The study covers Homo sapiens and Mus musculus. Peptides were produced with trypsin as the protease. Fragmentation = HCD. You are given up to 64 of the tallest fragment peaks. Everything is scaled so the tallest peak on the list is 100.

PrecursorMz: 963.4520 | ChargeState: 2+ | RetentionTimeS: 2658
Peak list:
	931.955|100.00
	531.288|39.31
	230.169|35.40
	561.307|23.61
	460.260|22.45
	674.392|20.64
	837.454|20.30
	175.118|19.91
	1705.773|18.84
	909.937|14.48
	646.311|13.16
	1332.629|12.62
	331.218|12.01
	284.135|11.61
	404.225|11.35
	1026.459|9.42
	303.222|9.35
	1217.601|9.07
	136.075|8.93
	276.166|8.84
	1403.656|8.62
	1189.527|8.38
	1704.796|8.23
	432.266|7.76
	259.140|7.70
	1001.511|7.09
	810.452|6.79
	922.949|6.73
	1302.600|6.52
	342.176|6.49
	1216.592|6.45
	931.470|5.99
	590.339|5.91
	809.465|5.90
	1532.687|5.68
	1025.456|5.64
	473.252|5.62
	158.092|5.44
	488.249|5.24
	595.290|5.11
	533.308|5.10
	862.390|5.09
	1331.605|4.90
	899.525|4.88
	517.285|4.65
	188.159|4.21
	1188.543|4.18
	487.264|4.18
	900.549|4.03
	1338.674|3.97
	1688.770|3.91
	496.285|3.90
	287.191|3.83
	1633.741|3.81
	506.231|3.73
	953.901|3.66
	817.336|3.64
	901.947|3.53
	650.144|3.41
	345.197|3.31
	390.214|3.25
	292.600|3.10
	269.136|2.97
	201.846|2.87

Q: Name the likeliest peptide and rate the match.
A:
  (tmt)-TETLYYTDDTAM(ox)TR, secure

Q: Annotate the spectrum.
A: 175.12 (y1), 276.17 (y2), 595.29 (y5), 331.22 (b1), 460.26 (b2), 561.31 (b3), 674.39 (b4), 837.45 (b5), 1216.59 (b8), 1331.61 (b9), 158.09 (y1-NH3), 259.14 (y2-NH3), 531.29 (y5-CH4SO), 646.31 (y6-CH4SO), 862.39 (y8-CH4SO), 1025.46 (y9-CH4SO), 303.22 (a1), 432.27 (a2), 533.31 (a3), 136.08 (immonium Y), 230.17 (tag ion), 1217.60 (b8+i)